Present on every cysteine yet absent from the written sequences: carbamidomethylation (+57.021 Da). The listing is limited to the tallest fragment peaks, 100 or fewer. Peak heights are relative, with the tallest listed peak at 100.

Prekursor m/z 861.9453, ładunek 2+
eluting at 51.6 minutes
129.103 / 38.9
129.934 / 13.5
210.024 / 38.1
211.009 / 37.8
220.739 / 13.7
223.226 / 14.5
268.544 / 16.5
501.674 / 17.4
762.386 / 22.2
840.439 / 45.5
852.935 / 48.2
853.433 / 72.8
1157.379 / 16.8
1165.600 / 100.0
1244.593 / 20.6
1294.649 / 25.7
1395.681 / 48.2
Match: QAKTEPEVPYKYNR
Probability correct: 90%
Formula: C77H119N21O24; Explained intensity: 61%; Cleavages seen: 5 of 13; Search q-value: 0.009; Residues the ladder does not order: Q1-A2, P6-V8, P9-R14
Peak annotations: 762.386: y(12) 2+, 840.439: y(6), 852.935: prec-H2O 2+, 853.433: prec-NH3 2+, 1165.600: y(9), 1294.649: y(10), 1395.681: y(11)

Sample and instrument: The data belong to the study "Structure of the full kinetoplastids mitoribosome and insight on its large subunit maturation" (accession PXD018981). Organisms in this study: Leishmania tarentolae and Trypanosoma cruzi cruzi. Enzyme: trypsin. The measurements were made on Q Exactive.